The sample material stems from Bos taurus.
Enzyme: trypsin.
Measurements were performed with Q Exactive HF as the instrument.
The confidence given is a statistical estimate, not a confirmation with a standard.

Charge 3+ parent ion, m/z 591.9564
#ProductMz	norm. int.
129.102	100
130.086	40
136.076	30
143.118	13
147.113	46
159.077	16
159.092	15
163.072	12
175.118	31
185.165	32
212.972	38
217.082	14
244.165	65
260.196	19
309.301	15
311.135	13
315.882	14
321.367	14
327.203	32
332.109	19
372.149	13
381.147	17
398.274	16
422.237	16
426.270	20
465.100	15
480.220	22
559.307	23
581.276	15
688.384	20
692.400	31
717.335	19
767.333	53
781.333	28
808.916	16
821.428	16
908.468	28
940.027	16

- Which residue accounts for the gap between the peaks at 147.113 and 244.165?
  Observed difference: 97.052. Matching residue: proline (P). Residue mass: 97.053.

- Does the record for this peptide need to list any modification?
  Yes. Mods: deamidation on N1.

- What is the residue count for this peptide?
  Residues: 17.

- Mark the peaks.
  - y1, 147.11
- y2, 244.17
- y6, 692.40
- y7, 821.43
- y8, 908.47
- b4, 381.15
- b5, 480.22
- b6, 581.28
- b8, 767.33
- y1-H2O, 129.10
- y1-NH3, 130.09

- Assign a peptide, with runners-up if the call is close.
  N(+0.98)GHAVTEGVSETSFLPK
Assignment confidence: 95%
Runners-up: none in contention